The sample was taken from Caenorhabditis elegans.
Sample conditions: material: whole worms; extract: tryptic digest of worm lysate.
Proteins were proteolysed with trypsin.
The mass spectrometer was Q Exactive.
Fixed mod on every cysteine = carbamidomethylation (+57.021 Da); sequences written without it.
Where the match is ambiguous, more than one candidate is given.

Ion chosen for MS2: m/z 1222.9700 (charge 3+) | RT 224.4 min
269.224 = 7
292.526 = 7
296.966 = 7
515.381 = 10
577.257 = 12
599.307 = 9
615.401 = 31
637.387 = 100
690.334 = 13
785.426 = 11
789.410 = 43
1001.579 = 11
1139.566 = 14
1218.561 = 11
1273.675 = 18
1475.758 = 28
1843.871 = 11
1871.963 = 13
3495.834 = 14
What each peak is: 577.257 is y(5), 690.334 is y(6) +L, 789.410 is y(7) +V, 1001.579 is y(9) +LV, 1273.675 is y(12) +SNA, 1475.758 is y(14) +MA, 1871.963 is y(17) +PIW, 599.307 is b(7), 1139.566 is b(13)-17
Proposed peptide: NVASVAGNIATASPISDLNPIWMASNALVVLDSEAR
Confidence: 0.60